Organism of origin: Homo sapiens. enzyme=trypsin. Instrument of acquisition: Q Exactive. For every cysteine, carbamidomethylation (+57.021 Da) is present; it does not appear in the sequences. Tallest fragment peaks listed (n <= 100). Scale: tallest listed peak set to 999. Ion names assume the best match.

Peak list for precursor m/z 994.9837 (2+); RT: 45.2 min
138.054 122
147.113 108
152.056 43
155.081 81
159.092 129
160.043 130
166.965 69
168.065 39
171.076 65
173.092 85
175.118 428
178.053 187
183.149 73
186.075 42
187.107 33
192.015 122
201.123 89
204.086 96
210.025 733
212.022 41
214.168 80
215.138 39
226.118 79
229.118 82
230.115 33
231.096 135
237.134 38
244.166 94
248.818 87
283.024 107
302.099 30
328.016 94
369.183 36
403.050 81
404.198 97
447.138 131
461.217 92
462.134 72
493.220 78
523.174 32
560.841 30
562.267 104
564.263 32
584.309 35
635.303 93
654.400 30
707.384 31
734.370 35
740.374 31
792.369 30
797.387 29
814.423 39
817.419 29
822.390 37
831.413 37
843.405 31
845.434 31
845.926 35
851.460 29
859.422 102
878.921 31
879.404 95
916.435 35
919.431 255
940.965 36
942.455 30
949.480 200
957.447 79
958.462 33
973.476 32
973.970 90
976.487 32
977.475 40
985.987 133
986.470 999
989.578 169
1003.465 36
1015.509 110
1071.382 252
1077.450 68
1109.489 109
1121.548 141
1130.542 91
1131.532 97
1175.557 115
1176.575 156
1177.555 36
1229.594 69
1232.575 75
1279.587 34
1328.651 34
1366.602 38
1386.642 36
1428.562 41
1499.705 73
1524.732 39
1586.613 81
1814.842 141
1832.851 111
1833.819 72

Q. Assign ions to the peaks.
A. 175.118 y1, 814.423 y7, 1130.542 y10, 1229.594 y11, 1832.851 y16, 859.422 b7, 916.435 b8, 1015.509 b9, 1175.557 b10, 1232.575 b11, 1386.642 b13, 1499.705 b14, 843.405 b15²⁺, 1814.842 b16, 740.374 y6-NH3, 797.387 y7-NH3, 985.987 prec-H2O²⁺, 986.470 prec-NH3²⁺, 159.092 imm. W

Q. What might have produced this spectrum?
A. RLACCVVGVCGPGLWER
ID confidence: 0.99